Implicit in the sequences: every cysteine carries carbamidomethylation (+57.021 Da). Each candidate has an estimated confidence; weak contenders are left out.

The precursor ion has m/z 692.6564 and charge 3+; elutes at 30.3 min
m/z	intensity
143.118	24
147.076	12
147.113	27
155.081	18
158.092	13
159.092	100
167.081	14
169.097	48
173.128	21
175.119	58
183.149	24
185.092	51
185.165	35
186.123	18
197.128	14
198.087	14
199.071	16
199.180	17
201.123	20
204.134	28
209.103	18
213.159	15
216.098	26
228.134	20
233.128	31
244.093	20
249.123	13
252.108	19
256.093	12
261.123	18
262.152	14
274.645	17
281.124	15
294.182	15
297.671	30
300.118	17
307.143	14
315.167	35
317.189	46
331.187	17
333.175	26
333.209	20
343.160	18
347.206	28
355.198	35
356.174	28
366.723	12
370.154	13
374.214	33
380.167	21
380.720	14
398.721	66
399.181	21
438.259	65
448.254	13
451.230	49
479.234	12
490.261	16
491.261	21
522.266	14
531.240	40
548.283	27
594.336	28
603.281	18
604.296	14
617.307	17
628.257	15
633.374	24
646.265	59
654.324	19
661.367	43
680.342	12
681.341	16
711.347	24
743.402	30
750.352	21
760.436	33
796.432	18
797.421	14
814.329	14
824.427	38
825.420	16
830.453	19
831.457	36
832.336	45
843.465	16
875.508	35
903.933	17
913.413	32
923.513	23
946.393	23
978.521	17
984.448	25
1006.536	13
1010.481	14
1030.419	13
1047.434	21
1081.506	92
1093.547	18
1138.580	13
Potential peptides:
  DGGGEVSSQGPEDSLLGTQSR (prob. 90%)
Modifications: none | Error: +3.4 ppm | Bonds covered: 5 of 20 | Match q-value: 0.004 | Source protein: GEM-interacting protein (GMIP, Q9P107) | Residues: 842-862 | Protein's organism: Homo sapiens
Annotated peaks:
| m/z | ion |
|---|---|
| 158.092 | y1-NH3 |
| 175.119 | y1 |
| 262.152 | y2 |
| 274.645 | y5++ |
| 331.187 | y6++ |
| 491.261 | y4 |
| 548.283 | y5 |
| 661.367 | y6 |
| 843.465 | y8-H2O |

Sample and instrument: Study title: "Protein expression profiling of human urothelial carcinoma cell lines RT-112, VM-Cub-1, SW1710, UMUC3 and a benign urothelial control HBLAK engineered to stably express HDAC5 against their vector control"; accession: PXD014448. Material from Homo sapiens was analysed. The sample: strain: HBLAK; material: cultured cells; genotype: empty vector control; health: benign urothelial; medium: CnT-Prime epithelial culture medium. The sample was digested using trypsin. Acquired on Q Exactive with HCD.